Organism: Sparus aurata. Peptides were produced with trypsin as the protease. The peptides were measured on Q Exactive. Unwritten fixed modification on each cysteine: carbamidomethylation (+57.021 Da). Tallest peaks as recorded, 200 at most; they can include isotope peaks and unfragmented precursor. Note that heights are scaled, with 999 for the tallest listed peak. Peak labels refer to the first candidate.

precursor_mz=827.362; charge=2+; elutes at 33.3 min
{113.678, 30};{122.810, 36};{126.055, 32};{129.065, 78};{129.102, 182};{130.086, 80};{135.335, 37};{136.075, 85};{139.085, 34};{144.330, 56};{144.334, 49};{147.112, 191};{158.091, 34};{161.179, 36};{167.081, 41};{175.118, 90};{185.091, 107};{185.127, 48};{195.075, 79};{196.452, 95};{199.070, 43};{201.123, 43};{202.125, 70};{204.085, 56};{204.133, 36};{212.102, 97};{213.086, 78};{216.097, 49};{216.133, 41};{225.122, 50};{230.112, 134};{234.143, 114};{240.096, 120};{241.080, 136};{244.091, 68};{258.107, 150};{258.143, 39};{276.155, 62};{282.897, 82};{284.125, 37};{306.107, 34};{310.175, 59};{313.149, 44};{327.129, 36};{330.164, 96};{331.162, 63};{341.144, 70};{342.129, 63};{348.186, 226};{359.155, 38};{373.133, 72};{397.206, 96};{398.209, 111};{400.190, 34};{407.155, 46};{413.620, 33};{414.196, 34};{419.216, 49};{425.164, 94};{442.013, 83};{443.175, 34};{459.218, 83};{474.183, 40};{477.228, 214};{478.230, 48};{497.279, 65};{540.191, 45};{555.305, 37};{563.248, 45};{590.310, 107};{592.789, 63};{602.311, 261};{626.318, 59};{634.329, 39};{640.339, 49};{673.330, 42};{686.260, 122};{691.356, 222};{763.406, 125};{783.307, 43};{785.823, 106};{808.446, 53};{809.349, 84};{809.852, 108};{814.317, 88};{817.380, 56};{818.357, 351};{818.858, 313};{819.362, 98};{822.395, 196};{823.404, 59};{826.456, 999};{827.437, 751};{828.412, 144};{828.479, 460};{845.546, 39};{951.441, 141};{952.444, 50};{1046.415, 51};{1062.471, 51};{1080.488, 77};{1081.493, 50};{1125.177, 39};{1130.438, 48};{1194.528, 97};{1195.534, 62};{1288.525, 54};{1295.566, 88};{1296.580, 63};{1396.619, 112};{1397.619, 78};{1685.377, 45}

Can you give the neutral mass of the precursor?
Result 1652.709 Da; calc: (m/z − 1.00728) × 2.

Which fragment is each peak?
m/z 818.357: precursor-H2O++
m/z 818.858: precursor-H2O++ iso1
m/z 348.186: y3
m/z 691.356: y6
m/z 477.228: y4
m/z 822.395: y7
m/z 147.112: y1
m/z 129.102: y1-H2O
m/z 258.107: b2
m/z 951.441: y8
m/z 241.080: b2-NH3
m/z 230.112: a2
m/z 686.260: b6-NH3
m/z 240.096: b2-H2O
m/z 234.143: y2
m/z 1396.619: y12
m/z 590.310: y5
m/z 819.362: precursor-H2O++ iso2
m/z 1194.528: y10
m/z 1295.566: y11
m/z 814.317: b7-H2O
m/z 459.218: y4-H2O
m/z 130.086: y1-NH3
m/z 1397.619: y12 iso1
m/z 1080.488: y9
m/z 373.133: int. NEE
m/z 341.144: b3-H2O
m/z 244.091: int. NE
m/z 331.162: a3
m/z 1296.580: y11 iso1
m/z 342.129: b3-NH3
m/z 1195.534: y10 iso1
m/z 823.404: y7 iso1
m/z 1288.525: b11-H2O
m/z 1062.471: y9-H2O
m/z 1081.493: y9 iso1
m/z 952.444: y8 iso1
m/z 216.097: int. TN
m/z 478.230: y4 iso1
m/z 216.133: y2-H2O
m/z 474.183: int. TNEE
m/z 359.155: b3
m/z 443.175: b4-NH3

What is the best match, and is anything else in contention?
* QETTNEEMTIENSK | 90%

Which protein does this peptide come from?
Centromere/kinetochore protein zw10 homolog (ZW10, A0A671YAR2), residues 453 to 466.

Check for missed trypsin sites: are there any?
No, none.

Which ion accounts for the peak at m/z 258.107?
The peak at m/z 258.107 is the ion b2, which here means the first 2 residues (QE), charge 1+.